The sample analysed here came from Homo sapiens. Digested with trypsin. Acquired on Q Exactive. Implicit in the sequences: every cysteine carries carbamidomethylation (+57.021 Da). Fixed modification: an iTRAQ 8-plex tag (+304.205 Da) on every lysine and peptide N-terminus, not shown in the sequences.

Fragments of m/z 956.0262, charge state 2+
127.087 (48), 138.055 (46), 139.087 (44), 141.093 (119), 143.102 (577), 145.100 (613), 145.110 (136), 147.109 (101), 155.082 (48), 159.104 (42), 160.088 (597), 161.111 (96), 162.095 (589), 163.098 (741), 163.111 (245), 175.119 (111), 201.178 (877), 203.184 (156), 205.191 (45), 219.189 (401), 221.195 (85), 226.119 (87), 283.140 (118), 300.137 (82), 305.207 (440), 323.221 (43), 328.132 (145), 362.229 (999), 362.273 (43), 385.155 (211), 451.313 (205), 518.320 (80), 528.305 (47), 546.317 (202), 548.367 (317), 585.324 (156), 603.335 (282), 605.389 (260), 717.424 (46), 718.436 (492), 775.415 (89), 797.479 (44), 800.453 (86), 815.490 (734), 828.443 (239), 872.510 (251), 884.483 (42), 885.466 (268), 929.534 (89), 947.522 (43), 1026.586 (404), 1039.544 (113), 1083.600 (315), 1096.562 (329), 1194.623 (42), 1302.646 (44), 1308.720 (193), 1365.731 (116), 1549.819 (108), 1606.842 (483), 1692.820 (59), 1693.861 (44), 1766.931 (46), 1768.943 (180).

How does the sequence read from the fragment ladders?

Precursor neutral mass is 1910.038 Da (m/z 956.0262, charge state 2+).

Here is the y series, read from the C-terminus and starting from water plus a proton (19.018):
y1 451.313: +432.295 = K(+304.21)
y2 548.367: +97.054 = P
y3 605.389: +57.022 = G
y4 718.436: +113.047 = P(+15.99)
y5 815.490: +97.054 = P
y6 872.510: +57.020 = G
y7 929.534: +57.024 = G
y8 1026.586: +97.052 = P
y9 1083.600: +57.014 = G
y11 1308.720: +225.120 = a gap (could be P + Q, in either order)
y12 1365.731: +57.011 = G
y14 1549.819: +184.088 = a gap (could be P + S, in either order)
From the final y ion to the full peptide (MH+): 361.23 = G with the terminal +304.21

We read the b series from the N-terminus, starting from a proton (1.007):
b1 362.229: +361.222 = G with the terminal +304.21
b3 546.317: +184.088 = a gap (could be P + S, in either order)
b4 603.335: +57.018 = G
b6 828.443: +225.108 = a gap (could be P + Q, in either order)
b7 885.466: +57.023 = G
b9 1039.544: +154.078 = a gap (could be G + P, in either order)
b10 1096.562: +57.018 = G

What the steps support is G(184.088 Da)G(225.108 Da)GPGGPP[Oxidation]GPK; they leave the rest open.

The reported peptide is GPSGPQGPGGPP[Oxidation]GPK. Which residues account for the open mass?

Gap 184.088 -> PS (184.085)
Gap 225.108 -> PQ (225.111)
Its calculated mass is 1910.047 Da, and the precursor gives 1910.038.

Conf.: 0.90
Annotation:
mz,ion
127.087,internal-GP-CO
155.082,internal-GP
226.119,internal-PQ
283.140,internal-GPQ
362.229,b1
451.313,y1
518.320,a3
528.305,b3-H2O
546.317,b3
548.367,y2
585.324,b4-H2O
603.335,b4
605.389,y3
718.436,y4
775.415,y14++
800.453,a6
815.490,y5
828.443,b6
872.510,y6
885.466,b7
929.534,y7
947.522,precursor-NH3++
1026.586,y8
1039.544,b9
1083.600,y9
1096.562,b10
1194.623,y10-NH3
1308.720,y11
1365.731,y12
1549.819,y14